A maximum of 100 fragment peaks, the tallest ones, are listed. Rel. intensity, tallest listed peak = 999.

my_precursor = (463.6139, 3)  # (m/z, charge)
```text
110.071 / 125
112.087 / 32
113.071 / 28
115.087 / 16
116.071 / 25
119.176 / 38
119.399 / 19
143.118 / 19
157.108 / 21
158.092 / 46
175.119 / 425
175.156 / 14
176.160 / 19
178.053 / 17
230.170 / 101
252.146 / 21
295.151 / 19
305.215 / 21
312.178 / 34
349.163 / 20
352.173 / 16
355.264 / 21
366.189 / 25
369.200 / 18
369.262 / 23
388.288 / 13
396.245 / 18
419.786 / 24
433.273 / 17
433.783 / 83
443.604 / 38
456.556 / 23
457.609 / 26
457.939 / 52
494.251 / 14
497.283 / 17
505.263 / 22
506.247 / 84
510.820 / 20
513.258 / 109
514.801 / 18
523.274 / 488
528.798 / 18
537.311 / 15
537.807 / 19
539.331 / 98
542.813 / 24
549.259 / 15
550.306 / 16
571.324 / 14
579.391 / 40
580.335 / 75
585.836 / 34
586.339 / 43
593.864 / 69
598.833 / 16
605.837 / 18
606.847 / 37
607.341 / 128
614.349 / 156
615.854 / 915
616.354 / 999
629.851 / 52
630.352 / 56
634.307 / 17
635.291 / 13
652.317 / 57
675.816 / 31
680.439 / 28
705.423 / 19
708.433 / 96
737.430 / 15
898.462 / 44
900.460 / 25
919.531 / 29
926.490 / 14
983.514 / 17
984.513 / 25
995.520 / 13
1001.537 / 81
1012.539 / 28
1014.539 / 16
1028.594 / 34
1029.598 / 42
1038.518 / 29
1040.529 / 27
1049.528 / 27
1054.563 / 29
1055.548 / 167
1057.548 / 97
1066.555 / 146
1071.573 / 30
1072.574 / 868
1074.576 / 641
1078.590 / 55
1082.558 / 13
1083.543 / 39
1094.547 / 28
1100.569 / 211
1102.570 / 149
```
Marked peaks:
* 175.119 = y1 +R
* 312.178 = y2 +H
* 369.200 = y3 +G
* 523.274 = y5 +PG
* 652.317 = y6 +E
* 369.262 = b1++ +[TMTpro]-K[TMTpro]
* 433.783 = b2++ +E
* 510.820 = b4++ +PG
* 539.331 = b5++ +G
* 157.108 = y1-H2O
* 158.092 = y1-NH3
* 295.151 = y2-NH3
* 352.173 = y3-NH3
* 506.247 = y5-NH3
* 634.307 = y6-H2O
* 635.291 = y6-NH3
* 457.609 = parent-H2O+++
* 457.939 = parent-NH3+++
* 110.071 = imm(H)
* 112.087 = imm(R-NH3)
* 305.215 = intact tag
Interpretation: [TMTpro]-K[TMTpro]EPGGHR [99%]
Theoretical neutral mass: 1387.8181 Da | Precursor error: +1.3 ppm | Explained intensity: 21% | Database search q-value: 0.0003 | Taxon: Mus musculus | Precursor neutral mass: 1387.820 Da | Residues the ladder does not order: P3-G4

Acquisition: The study's record names Acyrthosiphon pisum and Mus musculus. The sample: material: tissue membrane protein fraction (pooled TMT mix of six tissues); tmt channels: kidney, heart, brain, liver, brown adipose tissue, white adipose tissue (2 replicates each), tissue mixture; extract: SDC-ACE enriched de-palmitoylated peptides; method: TMTpro labelling, high pH RP fractionation, Orbitrap Exploris 480, HCD; fraction: high pH fraction 05. Digestion: trypsin. Fragmentation was done with HCD.